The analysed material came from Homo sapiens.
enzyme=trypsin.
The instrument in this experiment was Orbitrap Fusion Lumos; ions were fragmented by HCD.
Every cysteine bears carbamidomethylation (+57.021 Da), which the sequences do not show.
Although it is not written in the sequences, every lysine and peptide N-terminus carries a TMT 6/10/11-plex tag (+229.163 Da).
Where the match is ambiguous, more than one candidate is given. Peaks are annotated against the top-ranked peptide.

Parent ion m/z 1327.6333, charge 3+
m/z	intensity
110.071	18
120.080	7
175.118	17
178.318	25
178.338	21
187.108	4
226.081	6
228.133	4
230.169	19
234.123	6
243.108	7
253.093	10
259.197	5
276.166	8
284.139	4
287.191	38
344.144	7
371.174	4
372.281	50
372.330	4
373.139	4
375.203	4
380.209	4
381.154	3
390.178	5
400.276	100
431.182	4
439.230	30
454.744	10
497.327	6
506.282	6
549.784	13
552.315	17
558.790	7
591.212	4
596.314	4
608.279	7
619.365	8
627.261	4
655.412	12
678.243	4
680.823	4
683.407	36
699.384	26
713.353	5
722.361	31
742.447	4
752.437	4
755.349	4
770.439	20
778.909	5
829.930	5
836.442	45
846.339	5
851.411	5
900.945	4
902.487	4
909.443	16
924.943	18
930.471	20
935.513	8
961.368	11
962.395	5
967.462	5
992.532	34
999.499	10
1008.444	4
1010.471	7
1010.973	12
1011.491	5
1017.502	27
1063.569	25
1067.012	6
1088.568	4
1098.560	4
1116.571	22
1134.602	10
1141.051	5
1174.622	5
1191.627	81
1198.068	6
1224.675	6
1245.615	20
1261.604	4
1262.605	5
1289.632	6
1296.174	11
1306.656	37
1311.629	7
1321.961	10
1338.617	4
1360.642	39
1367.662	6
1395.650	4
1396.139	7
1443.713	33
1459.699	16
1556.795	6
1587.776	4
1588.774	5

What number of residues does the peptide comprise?
33 residues in total.

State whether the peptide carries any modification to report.
No.

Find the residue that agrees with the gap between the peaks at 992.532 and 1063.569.
A residue mass of 71.037, that of alanine (A), matches the observed gap of 71.037.

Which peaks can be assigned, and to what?
175.118  y1+ +R
276.166  y2+ +T
439.230  y3+ +Y
552.315  y4+ +I
699.384  y5+ +F
836.442  y6+ +H
935.513  y7+ +V
992.532  y8+ +G
1063.569  y9+ +A
1134.602  y10+ +A
1191.627  y11+ +G
596.314  y11++
1306.656  y12+ +D
1443.713  y13+ +H
722.361  y13++
1556.795  y14+ +I
778.909  y14++
909.443  y16++ +CT
1010.471  y18++ +SD
1067.012  y19++ +L
1261.604  y22++ +QNF
287.191  b1+ +G
400.276  b2+ +L
497.327  b3+ +P
683.407  b4+ +W
770.439  b5+ +S
930.471  b6+ +C
1017.502  b7+ +S
1116.571  b8+ +V
1245.615  b9+ +E
1360.642  b10+ +D
1459.699  b11+ +V
1587.776  b12+ +Q
1395.650  b22++
1289.632  y12-NH3+
713.353  y13-H2O++
752.437  b5-H2O+
999.499  b7-H2O+
1098.560  b8-H2O+
259.197  a1+
372.281  a2+
655.412  a4+
742.447  a5+
1321.961  prec-NH3+++
187.108  int SV
228.133  int VQ
243.108  int QN
253.093  int HD
284.139  int PW
344.144  int VED
371.174  int PWS
375.203  int NFL
381.154  int HDGA
390.178  int QNF
110.071  immonium H
120.080  immonium F
230.169  whole tag
1010.973  y18++ M+1
1588.774  b12+ M+1

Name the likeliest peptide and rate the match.
GLPWSCSVEDVQNFLSDCTIHDGAAGVHFIYTR, very high, 99%

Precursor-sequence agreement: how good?
The calculated m/z equals 1327.6348; accordingly, the error equals -1.1 ppm.

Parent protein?
Heterogeneous nuclear ribonucleoprotein F (HNRNPF, P52597), residues 17 to 49.

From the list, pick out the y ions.
y1, y2, y3, y4, y5, y6, y7, y8, y9, y10, y11, y12, y13, y14, y16, y18, y19 and y22.

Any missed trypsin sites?
No missed sites.